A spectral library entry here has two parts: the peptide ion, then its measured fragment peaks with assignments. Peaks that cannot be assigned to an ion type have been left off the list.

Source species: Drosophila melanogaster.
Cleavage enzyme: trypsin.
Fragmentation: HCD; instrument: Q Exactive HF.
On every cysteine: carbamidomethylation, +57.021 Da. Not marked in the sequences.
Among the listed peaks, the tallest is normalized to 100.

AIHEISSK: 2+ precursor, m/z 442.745
    84.0815	33 (immonium K-NH3)
    86.0970	57 (immonium L/I)
    110.0717	53 (immonium H)
    129.1026	45 (y1-H2O)
    130.0865	17 (y1-NH3)
    147.1129	21 (y1)
    157.1337	76 (a2)
    185.1293	9 (b2)
    216.1337	4 (y2-H2O)
    234.1447	12 (y2)
    239.1159	5 (int. HE-CO)
    267.1096	23 (int. HE)
    304.1746	4 (b3-H2O)
    321.1752	19 (y3)
    322.1866	15 (b3)
    341.6794	9 (y6-H2O^2+)
    350.6845	100 (y6^2+)
    362.1801	6 (int. IHE-H2O)
    380.1943	13 (int. IHE)
    407.2265	12 (y7^2+)
    434.2625	19 (y4)
    451.2314	11 (b4)
    467.2264	4 (int. HEIS)
    545.2923	9 (y5-H2O)
    563.3040	24 (y5)
    700.3654	19 (y6)
How sure: 99%